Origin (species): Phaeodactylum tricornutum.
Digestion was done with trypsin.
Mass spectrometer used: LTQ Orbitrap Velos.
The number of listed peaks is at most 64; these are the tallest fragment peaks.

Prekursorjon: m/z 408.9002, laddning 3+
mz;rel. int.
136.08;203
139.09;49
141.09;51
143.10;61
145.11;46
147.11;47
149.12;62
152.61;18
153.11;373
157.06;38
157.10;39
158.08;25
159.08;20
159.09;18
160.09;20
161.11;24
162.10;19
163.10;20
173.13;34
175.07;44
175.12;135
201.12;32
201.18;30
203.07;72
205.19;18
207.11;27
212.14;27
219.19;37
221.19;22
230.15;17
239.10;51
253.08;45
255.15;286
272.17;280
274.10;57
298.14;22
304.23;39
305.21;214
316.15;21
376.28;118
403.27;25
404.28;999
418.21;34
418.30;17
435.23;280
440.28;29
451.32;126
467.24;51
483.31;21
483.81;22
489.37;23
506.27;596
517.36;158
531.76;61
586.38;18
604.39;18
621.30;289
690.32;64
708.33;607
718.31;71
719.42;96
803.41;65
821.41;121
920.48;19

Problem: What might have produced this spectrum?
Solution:
* [+304.2054]-VLSDAYPR - 0.99

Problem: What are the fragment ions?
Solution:
| m/z | ion |
|---|---|
| 136.08 | Imm-Y |
| 173.13 | int LS-CO |
| 175.07 | int SD-CO |
| 175.12 | y1 |
| 201.12 | int LS |
| 203.07 | int SD |
| 255.15 | y2-NH3 |
| 272.17 | y2 |
| 274.10 | int SDA |
| 298.14 | int LSD-H2O |
| 316.15 | int LSD |
| 404.28 | b1 |
| 418.21 | y3-NH3 |
| 435.23 | y3 |
| 489.37 | a2 |
| 506.27 | y4 |
| 517.36 | b2 |
| 621.30 | y5 |
| 690.32 | y6-H2O |
| 708.33 | y6 |
| 719.42 | b4 |
| 803.41 | y7-H2O |
| 821.41 | y7 |

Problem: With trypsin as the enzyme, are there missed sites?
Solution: Zero.

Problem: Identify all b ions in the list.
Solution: b1, b2 and b4.